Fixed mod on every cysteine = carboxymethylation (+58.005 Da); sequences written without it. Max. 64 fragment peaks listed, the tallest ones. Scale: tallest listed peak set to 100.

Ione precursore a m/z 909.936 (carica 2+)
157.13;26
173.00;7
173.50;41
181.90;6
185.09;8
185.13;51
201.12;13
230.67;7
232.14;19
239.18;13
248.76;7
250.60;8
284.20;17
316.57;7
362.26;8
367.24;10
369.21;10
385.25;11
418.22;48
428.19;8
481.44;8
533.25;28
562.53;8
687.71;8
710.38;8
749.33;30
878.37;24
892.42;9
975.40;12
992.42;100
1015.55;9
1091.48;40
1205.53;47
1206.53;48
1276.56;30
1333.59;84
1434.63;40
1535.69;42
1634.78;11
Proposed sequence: ALVTTGANVNETDDWGR (high)
Molecular formula: C76H119N23O29; Intensity explained: 80%; Bond coverage: 13 of 16; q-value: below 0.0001; Protein: Serine/threonine-protein phosphatase 6 regulatory ankyrin repeat subunit B (Ankrd44, B2RXR6); Location: 456-472; Precursor neutral mass: 1817.857 Da
Identified fragments: y2 (232.14), y3 (418.22), y4 (533.25), y6 (749.33), y7 (878.37), y8 (992.42), y9 (1091.48), y10 (1205.53), y11 (1276.56), y12 (1333.59), y13 (1434.63), y14 (1535.69), b2 (185.13), b3 (284.20), b4 (385.25), y8-NH3 (975.40), b4-H2O (367.24), b8-H2O (710.38), a2 (157.13), int. VT (201.12), y10 M+1 (1206.53)

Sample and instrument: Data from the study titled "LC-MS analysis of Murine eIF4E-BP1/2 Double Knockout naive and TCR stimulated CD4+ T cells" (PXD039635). Taxon: Mus musculus. Experimental condition: material: CD4+ T cells. Enzymatic digestion was performed using trypsin. Measured on Orbitrap Fusion.